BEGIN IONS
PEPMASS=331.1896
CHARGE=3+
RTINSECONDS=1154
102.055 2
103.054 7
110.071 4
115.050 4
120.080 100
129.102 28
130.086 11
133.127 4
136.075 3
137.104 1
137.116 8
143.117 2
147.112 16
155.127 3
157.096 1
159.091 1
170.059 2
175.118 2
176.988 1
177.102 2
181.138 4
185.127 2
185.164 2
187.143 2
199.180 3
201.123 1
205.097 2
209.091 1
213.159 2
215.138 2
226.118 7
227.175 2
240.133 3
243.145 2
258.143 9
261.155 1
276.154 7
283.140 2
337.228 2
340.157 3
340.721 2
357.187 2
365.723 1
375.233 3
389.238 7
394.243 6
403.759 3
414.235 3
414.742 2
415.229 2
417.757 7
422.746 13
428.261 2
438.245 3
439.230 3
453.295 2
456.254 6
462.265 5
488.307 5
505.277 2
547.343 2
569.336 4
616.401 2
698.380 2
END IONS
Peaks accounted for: 147.112 = y1 +K, 276.154 = y2 +E, 389.238 = y3 +I, 488.307 = y4 +V, 616.401 = y5 +K, 365.723 = y6^2+ +N, 422.746 = y8^2+ +GG, 205.097 = b2 +FG, 129.102 = y1-H2O, 130.086 = y1-NH3, 258.143 = y2-H2O, 414.235 = y8-NH3^2+, 177.102 = a2, 115.050 = internal-GG, 185.164 = internal-VI-CO, 213.159 = internal-VI, 243.145 = internal-NK, 357.187 = internal-GGNK, 102.055 = imm. E, 120.080 = imm. F
What it could be:
1. FGGNKVIEK [99%]
Chemical formula: C45H74N12O13
Theoretical neutral mass: 990.5498 Da
Error: -2.9 ppm
Organism: Homo sapiens
Observed mass: 990.547 Da
Order not fixed by the main ion series: none

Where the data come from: Species sampled: Homo sapiens. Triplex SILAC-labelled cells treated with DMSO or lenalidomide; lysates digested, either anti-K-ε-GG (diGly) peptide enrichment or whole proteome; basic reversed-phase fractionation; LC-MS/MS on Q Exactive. Sample details: extract: whole proteome; method: triplex SILAC (light/medium/heavy), basic reversed-phase fractionation, Q Exactive; silac mix: light lenalidomide 1 uM, medium lenalidomide 10 uM, heavy DMSO; fraction: 18. Cleaved with trypsin. The data were collected using HCD fragmentation.